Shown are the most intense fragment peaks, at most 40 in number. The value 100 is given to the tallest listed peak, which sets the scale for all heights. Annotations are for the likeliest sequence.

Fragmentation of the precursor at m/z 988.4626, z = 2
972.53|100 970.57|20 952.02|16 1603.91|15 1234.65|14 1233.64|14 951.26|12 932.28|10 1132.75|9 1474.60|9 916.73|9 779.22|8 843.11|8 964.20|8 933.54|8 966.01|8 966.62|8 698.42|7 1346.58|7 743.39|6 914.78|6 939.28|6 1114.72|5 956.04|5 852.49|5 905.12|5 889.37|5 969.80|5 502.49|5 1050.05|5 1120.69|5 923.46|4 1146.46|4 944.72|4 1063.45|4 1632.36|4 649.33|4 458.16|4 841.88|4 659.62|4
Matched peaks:
m/z 649.33: y6
m/z 1233.64: y11
m/z 1346.58: y12
m/z 1474.60: y14
m/z 1603.91: y15
m/z 502.49: b4
m/z 743.39: b7
m/z 843.11: y16-18^2+
Candidate: C(+57.02)LVEGAIGNQVWNDEGSK (90%)
Modifications: carbamidomethylation on C1
Calculated monoisotopic mass: 1974.9105 Da
Mass error: +0.1 ppm
Share of listed intensity explained: 17%
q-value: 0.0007
From protein: MACPF domain-containing protein (KP509_30G052100, A0A8T2R2C8)
Position in protein: 462-479
Protein's organism: Ceratopteris richardii
Neutral mass: 1974.911 Da

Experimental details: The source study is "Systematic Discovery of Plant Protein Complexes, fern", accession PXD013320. Species sampled: Ceratopteris richardii. Conditions of this sample: run type: fraction series; material: frond extract; extract: native extract, size exclusion chromatography. The proteins underwent trypsin digestion. Note that the instrument was Orbitrap Fusion. Expect fragment mass errors of up to 0.5 m/z.